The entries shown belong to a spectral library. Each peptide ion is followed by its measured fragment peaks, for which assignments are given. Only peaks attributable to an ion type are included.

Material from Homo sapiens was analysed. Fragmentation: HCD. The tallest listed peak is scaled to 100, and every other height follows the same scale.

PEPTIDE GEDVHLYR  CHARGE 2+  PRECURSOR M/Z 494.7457
110.072 : 11 "Imm-H"
136.076 : 4 "Imm-Y"
158.092 : 3 "y1-NH3"
159.077 : 18 "a2"
175.119 : 26 "y1"
187.072 : 28 "b2"
209.139 : 2 "int VH-CO"
223.156 : 1 "int HL-CO"
237.134 : 8 "int VH"
245.076 : 1 "int ED"
251.151 : 7 "int HL"
284.087 : 5 "b3-H2O"
294.668 : 7 "y4^2+"
302.098 : 57 "b3"
321.156 : 1 "y2-NH3"
338.182 : 35 "y2"
344.199 : 4 "y5^2+"
352.162 : 5 "int DVH"
373.171 : 13 "a4"
401.167 : 5 "b4"
401.715 : 8 "y6^2+"
434.239 : 2 "y3-NH3"
451.267 : 56 "y3"
510.232 : 8 "a5"
520.215 : 1 "b5-H2O"
538.225 : 14 "b5"
588.327 : 100 "y4"
651.311 : 10 "b6"
687.396 : 18 "y5"
802.423 : 31 "y6"
814.379 : 3 "b7"
Estimated probability: 0.99